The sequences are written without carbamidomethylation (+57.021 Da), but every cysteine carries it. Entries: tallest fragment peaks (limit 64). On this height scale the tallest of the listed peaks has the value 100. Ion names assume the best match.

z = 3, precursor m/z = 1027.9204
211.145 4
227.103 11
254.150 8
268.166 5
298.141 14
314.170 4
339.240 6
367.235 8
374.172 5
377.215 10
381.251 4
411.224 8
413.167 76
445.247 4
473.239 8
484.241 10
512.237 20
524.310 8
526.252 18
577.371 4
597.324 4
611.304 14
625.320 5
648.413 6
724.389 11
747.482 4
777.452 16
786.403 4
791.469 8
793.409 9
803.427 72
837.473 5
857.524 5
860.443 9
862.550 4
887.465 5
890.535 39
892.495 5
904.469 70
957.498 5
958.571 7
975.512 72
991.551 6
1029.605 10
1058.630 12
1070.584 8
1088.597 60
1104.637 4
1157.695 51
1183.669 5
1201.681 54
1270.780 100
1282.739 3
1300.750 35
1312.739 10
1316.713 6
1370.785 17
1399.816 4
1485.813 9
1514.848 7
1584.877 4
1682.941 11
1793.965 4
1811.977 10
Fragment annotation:
b13: 1270.780
internal-PEAD: 413.167
y7: 803.427
y9: 975.512
y8: 904.469
y10: 1088.597
y11: 1201.681
b12: 1157.695
b9: 890.535
y12: 1300.750
internal-PEADV: 512.237
b8: 777.452
internal-PEADVV: 611.304
internal-PEA: 298.141
b11: 1058.630
b17: 1682.941
internal-PE: 227.103
y17: 1811.977
y3: 377.215
b3: 254.150
y10-H2O: 1070.584
b4: 367.235
internal-PLAEL: 524.310
internal-PLAE: 411.224
y14: 1514.848
b7: 648.413
a4: 339.240
internal-PAV: 268.166
y11-H2O: 1183.669
y9-H2O: 957.498
y17-H2O: 1793.965
b6: 577.371
y13: 1399.816
y7-NH3: 786.403
internal-LPAV: 381.251
internal-LP: 211.145
internal-LAE: 314.170
y12-H2O: 1282.739
Assignment: GPVLPLAELPAVLPEADVVIIATPLTDTTR (0.99)
Chemical formula: C141H237N33O43
Theoretical neutral mass: 3080.7373 Da
Intensity explained: 82%
Bonds covered: 18 of 29
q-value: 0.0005
Protein: Glyoxylate/hydroxypyruvate reductase A (ghrA, A0ABY3Z2U6)
Residues: 185-214
Order taken from the database: G1-V3, P5-L6, P10-A11, P14-A16, P24-D27, T28-R30

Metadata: organism=Streptomyces rimosus subsp. rimosus. Experimental condition: material: cells. Protease: trypsin. Instrument | Q Exactive HF. Peaks come from MaxQuant's processed lists, in which most multiply charged fragments are given as 1+.